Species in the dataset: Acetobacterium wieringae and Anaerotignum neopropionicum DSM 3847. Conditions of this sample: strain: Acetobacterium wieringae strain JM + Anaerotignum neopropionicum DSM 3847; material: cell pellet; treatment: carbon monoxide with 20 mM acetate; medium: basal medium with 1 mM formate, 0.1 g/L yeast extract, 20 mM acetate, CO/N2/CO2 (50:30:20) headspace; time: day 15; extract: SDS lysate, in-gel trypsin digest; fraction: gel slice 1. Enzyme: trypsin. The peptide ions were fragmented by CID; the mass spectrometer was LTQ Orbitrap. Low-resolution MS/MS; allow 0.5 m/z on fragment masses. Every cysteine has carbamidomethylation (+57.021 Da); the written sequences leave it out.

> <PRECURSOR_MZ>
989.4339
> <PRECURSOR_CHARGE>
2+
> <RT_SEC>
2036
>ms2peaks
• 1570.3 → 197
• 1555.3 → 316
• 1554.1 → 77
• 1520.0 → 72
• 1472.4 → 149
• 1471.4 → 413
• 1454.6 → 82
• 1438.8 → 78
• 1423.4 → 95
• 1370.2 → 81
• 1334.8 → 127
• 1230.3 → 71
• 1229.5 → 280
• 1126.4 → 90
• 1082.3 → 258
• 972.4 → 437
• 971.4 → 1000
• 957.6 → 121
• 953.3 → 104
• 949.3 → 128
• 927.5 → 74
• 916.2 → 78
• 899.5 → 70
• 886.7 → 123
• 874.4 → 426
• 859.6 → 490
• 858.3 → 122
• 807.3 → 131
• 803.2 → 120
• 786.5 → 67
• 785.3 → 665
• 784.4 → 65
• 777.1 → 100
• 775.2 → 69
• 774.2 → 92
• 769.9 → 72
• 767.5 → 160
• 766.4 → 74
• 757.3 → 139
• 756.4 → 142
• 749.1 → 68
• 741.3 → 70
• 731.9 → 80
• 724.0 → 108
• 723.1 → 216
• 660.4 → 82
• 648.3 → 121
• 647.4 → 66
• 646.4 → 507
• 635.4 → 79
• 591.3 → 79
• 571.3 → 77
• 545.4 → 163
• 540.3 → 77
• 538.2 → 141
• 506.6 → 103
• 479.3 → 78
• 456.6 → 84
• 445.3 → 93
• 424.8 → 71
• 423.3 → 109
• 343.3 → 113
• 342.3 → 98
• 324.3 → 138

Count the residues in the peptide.
16 residues in total.

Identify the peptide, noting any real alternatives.
FIFVNQM(ox)DDENADFEK
P(correct): 99%

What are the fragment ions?
423.3,y3
479.3,a4
538.2,y4
591.3,y5-H2O
723.1,y6
724.0,y6 13C
749.1,b6
859.6,y14++
949.3,y8-H2O
1082.3,y9
1126.4,b9
1229.5,y10
1423.4,b12-NH3
1471.4,y12
1472.4,y12 13C
1555.3,b13
1570.3,y13

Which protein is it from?
Elongation factor G (fusA_1, A0A136WF04, Anaerotignum neopropionicum), residues 130 to 145.

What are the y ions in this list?
y3, y4, y6, y9, y10, y12, y13 and y14.